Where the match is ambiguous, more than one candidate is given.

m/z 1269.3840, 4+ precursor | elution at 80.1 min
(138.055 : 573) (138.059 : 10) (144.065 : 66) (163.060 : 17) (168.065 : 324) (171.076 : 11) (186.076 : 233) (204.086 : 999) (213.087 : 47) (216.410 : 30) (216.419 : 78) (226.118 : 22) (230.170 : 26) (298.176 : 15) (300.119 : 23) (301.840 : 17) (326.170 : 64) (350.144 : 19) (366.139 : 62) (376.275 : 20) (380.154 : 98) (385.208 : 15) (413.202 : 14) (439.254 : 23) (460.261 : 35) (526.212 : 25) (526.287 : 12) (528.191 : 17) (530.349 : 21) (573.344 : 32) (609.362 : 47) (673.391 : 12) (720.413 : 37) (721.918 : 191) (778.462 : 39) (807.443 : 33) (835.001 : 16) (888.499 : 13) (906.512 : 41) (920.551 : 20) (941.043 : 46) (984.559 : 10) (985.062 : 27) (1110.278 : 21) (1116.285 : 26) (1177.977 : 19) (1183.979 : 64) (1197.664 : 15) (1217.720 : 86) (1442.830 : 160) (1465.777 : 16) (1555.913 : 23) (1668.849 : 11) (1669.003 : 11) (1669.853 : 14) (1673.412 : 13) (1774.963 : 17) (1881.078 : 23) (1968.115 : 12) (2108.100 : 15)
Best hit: (tmt)-TELFSVNGTSLSPDILPQPTVAYRPGK(tmt) with an N-glycan of about 1728 Da, composition not settled, taking the precursor as the M+1 isotope peak
Assignment confidence: high
Also possible: none close
Measured neutral mass: 5073.507 Da
Fragment ions: y1 376.275, y3 530.349, y6 920.551, y9 1217.720, y9++ 609.362, y10++ 673.391, y11 1442.830, y11++ 721.918, y12 1555.913, y12++ 778.462, y13 1669.003, y13++ 835.001, y15 1881.078, y15++ 941.043, y16 1968.115, y16++ 984.559, b2 460.261, b3 573.344, b4 720.413, b5 807.443, b6 906.512, b12 1465.777, b6-H2O 888.499, HexNAc fragment oxonium 138.055, HexNAc fragment oxonium 144.065, HexNAc-2H2O oxonium 168.065, HexNAc-H2O oxonium 186.076, HexNAc oxonium 204.086, HexHexNAc oxonium 366.139, Hex2HexNAc oxonium 528.191, Y0++ 1673.412, Y1++ 1774.963, internal PD 213.087, internal PQ 226.118, internal LSP 298.176, internal SPD 300.119, internal PDI 326.170, internal SLSP 385.208, internal LSPD 413.202, internal PDIL 439.254, intact tag 230.170

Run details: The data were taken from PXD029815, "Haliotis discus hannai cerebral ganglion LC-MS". The sample was sourced from Haliotis discus hannai. Sample conditions: run type: fraction series; material: cerebral ganglion; time of day: 00:00 (group D) and 12:00 (group L) mixed in TMT set. Digestion protease: trypsin. Data were collected with HCD fragmentation on LTQ FT.